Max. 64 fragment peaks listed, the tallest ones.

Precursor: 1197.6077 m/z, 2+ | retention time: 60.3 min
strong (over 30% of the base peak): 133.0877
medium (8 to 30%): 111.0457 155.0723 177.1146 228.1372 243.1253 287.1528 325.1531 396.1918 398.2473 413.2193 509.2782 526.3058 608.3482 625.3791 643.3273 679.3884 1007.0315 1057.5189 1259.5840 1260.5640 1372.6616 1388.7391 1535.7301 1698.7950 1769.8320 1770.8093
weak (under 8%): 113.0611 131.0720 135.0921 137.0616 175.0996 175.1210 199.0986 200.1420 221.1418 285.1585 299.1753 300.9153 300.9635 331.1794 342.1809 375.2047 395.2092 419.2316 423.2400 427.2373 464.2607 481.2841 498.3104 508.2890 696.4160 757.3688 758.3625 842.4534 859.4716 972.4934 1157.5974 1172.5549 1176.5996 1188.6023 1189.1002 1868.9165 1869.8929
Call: QVNALVAYYLSDSNVNGYTFR
How sure: high
PTMs: none
Calculated mass: 2393.1652 Da
Precursor error: +14.9 ppm
Share of listed intensity explained: 48%
Bonds covered: 15 of 20
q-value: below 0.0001
Protein: YpmS family protein (KII88_06220, A0AB35FZM0)
Location: 69-89
Stretches of unproven order: Q1-V2, S13-V15, G17-Y18, T19-F20
Assignments:
175.12 y1
423.24 y3
643.33 y5
757.37 y6
1057.52 y9
1172.55 y10
1259.58 y11
1372.66 y12
1535.73 y13
1698.80 y14
1769.83 y15
1868.92 y16
228.14 b2
342.18 b3
413.22 b4
526.31 b5
625.38 b6
696.42 b7
859.47 b8
325.15 b3-NH3
395.21 b4-H2O
396.19 b4-NH3
508.29 b5-H2O
509.28 b5-NH3
608.35 b6-NH3
679.39 b7-NH3
842.45 b8-NH3
200.14 a2
498.31 a5
1188.60 precursor-H2O²⁺
1189.10 precursor-NH3²⁺
285.16 internal-VNA
299.18 internal-NAL
398.25 internal-VNAL

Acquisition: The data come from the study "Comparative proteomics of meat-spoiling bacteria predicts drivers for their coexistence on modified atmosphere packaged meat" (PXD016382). The digesting enzyme was trypsin. Spectra were recorded on Q Exactive HF-X using HCD fragmentation.